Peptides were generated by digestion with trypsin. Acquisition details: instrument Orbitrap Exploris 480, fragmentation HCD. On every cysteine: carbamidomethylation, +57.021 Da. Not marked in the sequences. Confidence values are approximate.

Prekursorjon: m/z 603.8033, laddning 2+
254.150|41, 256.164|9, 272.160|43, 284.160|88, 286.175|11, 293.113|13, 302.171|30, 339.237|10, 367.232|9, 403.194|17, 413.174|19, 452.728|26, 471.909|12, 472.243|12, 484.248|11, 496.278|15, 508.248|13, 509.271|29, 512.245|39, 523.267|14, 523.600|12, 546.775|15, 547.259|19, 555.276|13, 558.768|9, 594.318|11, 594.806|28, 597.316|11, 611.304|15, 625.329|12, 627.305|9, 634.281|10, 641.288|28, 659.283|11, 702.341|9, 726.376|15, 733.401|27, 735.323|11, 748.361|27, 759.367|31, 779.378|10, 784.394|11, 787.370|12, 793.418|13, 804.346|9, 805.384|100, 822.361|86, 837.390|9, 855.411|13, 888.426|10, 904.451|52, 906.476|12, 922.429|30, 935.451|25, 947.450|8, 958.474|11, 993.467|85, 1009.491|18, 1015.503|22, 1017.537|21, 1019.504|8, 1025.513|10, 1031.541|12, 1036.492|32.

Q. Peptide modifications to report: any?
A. The answer is no.

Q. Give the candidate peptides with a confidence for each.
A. GITISTSHVEY (confidence 99%)

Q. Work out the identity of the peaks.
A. b3-H2O 254.150, b3 272.160, internal-TIS-H2O 284.160, y2-H2O 293.113, internal-TIS 302.171, b4-H2O 367.232, internal-STSH 413.174, y4 547.259, precursor-H2O^2 594.806, y5 634.281, y6 735.323, y7-H2O 804.346, y7 822.361, y8 935.451, b10 1025.513, y9 1036.492

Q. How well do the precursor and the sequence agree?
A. The error is -0.6 ppm relative to the theoretical m/z of 603.8037.

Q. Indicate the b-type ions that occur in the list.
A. b3 and b10.

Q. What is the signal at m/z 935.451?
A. The annotation at m/z 935.451 is y8, which stands for the last 8 residues (ISTSHVEY), charge 1+.

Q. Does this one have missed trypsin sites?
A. It has none.